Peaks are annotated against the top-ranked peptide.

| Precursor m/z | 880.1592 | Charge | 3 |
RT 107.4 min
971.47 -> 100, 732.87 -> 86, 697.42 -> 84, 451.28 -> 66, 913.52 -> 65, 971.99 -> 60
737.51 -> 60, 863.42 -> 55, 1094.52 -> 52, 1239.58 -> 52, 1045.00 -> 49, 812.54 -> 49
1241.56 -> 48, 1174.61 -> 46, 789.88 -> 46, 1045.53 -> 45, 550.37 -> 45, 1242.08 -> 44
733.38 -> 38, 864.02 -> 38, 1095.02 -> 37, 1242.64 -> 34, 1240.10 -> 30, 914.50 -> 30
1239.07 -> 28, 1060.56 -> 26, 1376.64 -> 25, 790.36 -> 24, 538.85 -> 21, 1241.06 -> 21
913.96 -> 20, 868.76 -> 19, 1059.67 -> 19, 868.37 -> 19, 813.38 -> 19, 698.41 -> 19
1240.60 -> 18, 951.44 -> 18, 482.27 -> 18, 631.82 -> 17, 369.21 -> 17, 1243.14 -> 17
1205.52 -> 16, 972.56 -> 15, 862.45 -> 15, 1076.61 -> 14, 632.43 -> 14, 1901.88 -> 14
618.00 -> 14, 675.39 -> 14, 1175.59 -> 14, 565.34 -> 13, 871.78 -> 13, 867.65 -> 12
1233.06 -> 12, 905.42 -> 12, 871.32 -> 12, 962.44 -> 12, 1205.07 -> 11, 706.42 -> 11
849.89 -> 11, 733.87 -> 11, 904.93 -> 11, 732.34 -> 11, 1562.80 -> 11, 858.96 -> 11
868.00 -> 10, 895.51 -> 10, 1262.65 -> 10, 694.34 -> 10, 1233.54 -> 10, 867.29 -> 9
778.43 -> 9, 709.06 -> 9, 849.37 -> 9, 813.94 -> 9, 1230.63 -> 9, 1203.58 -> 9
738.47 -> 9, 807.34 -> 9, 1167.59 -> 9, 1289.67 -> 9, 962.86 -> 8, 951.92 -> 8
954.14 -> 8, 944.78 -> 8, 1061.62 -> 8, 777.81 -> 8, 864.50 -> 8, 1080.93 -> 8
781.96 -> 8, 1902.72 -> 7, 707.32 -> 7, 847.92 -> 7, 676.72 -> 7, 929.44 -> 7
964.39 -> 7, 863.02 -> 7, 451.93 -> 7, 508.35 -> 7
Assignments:
mz,ion
369.21,b1 2+
451.28,y1
482.27,b3 2+
538.85,b4 2+
550.37,y2
631.82,b5 2+
675.39,b6 2+
697.42,y3
698.41,y3 isotope
732.87,b7 2+
737.51,b1
738.47,b1 isotope
781.96,y10 2+
789.88,b8 2+
812.54,y4
813.38,y4 isotope
863.42,b9 2+
895.51,y5-H2O
913.52,y5
913.96,b10 2+
951.44,y13 2+
971.47,b11 2+
1045.00,b12 2+
1059.67,b4-NH3
1060.56,y6
1061.62,y6 isotope
1076.61,b4
1094.52,b13 2+
1174.61,y7
1175.59,y7 isotope
1262.65,b5
1289.67,y8
1376.64,y9
1562.80,y10
1901.88,y13
1902.72,y13 isotope
Match: [TMTpro]-K[TMTpro]PELWSDNFTDFVK[TMTpro]
Match confidence: confident
Could also be: none
PTMs: a TMTpro tag on the N-terminus, a TMTpro tag on K1 and a TMTpro tag on K14
Calculated monoisotopic mass: 2637.4624 Da
Error: -2.5 ppm
Share of listed intensity explained: 52%
Bond coverage: 12 of 13
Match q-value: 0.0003

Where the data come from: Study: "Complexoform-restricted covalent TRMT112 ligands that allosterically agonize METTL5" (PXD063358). The material is from Homo sapiens. Chemical proteomic (activity-based protein profiling) study of bicyclopyrrolidine acrylamide stereoprobes to find proteins they engage stereoselectively in human cancer cells, leading to a TRMT112 ligand that acts only in the METTL5 complex. These runs are fractions of one TMT multiplex from protein-directed ABPP in Ramos cells pretreated with non-alkyne competitors or DMSO and then with stereomatched alkyne probes. Sample details: strain: Ramos; material: cells; extract: streptavidin enrichment of probe-labelled proteins (protein-directed ABPP); method: TMT multiplex, MS3, Orbitrap; multiplexed conditions: DMSO or competitors FWG-1A, FWG-1B, FWG-2A, FWG-2B (50 µM, 3 h) followed by alkyne probes FWG-3A, FWG-3B, FWG-4A, FWG-4B (10 µM, 1 h); fraction: 09. The digestion used trypsin. Fragmentation used: CID. Fragment m/z values are accurate only to about 0.5.